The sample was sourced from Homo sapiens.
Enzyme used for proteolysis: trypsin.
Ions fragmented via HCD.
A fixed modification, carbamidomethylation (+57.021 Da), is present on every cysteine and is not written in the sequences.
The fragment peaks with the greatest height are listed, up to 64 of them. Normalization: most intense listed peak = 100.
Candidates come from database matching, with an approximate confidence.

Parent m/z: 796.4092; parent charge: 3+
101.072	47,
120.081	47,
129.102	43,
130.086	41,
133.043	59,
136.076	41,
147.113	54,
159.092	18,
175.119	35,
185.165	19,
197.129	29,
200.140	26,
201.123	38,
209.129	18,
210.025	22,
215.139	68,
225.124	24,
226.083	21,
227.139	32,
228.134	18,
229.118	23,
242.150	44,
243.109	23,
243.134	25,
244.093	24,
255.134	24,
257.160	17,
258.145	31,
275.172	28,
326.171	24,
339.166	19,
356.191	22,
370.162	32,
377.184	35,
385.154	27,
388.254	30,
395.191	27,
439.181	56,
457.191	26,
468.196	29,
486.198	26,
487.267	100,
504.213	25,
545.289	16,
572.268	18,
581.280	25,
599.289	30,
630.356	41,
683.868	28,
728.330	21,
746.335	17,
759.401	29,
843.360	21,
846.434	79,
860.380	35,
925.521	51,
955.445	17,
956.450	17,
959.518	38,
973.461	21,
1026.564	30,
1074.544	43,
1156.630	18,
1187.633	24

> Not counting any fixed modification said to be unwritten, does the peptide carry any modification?
No, none to report.

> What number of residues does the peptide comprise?
20 residues.

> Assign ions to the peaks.
101.072 immonium Q; 129.102 y1-H2O; 130.086 y1-NH3; 133.043 immonium C(cam); 147.113 y1; 215.139 a2; 225.124 b2-H2O; 243.134 b2; 257.160 y2-H2O; 258.145 y2-NH3; 275.172 y2; 356.191 int NLQ; 385.154 b3-H2O; 388.254 y3; 486.198 b4-H2O; 504.213 b4; 599.289 b5-H2O; 630.356 y5; 728.330 b6-H2O; 746.335 b6; 759.401 y6; 843.360 b7-NH3; 846.434 y7; 860.380 b7; 955.445 b8-H2O; 956.450 b8-NH3; 959.518 y8; 973.461 b8; 1074.544 y9; 1187.633 y10

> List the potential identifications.
* ELCTLENLQVLDLSENQLQK: 99%